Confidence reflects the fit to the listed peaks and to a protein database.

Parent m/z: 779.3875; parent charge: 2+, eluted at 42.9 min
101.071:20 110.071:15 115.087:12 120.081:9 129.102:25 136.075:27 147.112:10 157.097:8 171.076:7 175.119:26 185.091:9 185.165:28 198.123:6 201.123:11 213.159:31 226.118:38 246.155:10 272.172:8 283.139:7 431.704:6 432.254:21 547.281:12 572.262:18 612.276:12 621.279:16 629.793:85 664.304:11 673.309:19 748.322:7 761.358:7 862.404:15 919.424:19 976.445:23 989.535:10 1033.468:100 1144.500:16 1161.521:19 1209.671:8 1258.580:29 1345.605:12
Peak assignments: {"175.119": "y1", "246.155": "y2", "432.254": "y4", "547.281": "y5", "862.404": "y7", "431.704": "y7^2", "919.424": "y8", "976.445": "y9", "1033.468": "y10", "1161.521": "y11", "1258.580": "y12", "629.793": "y12^2", "1345.605": "y13", "673.309": "y13^2", "213.159": "b2", "748.322": "y6-NH3", "1144.500": "y11-NH3", "572.262": "y11-H2O^2", "621.279": "y12-NH3^2", "664.304": "y13-H2O^2", "185.165": "a2", "157.097": "int(SP-CO)", "185.091": "int(SP)", "198.123": "int(PQ-CO)", "201.123": "int(LS)", "226.118": "int(PQ)", "283.139": "int(PQG)", "101.071": "imm. Q"}
Leading candidate: VLSPQGGGPW[Dioxidation]DSVAR
Confidence: strong
Modifications: dioxidation on W10
Intensity explained: 81%
Protein match: Advanced glycosylation end product-specific receptor (AGER, Q15109)
Residues: 63-77
Measured neutral mass: 1556.760 Da
Stretches of unproven order: V1-L2, P9-W10, S12-V13

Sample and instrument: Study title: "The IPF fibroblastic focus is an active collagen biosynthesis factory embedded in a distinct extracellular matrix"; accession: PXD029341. Origin (species): Homo sapiens. Sample details: material: lung tissue, laser capture microdissected; clinical group: non-fibrotic control. The proteins underwent trypsin digestion. Instrument: Q Exactive HF, HCD.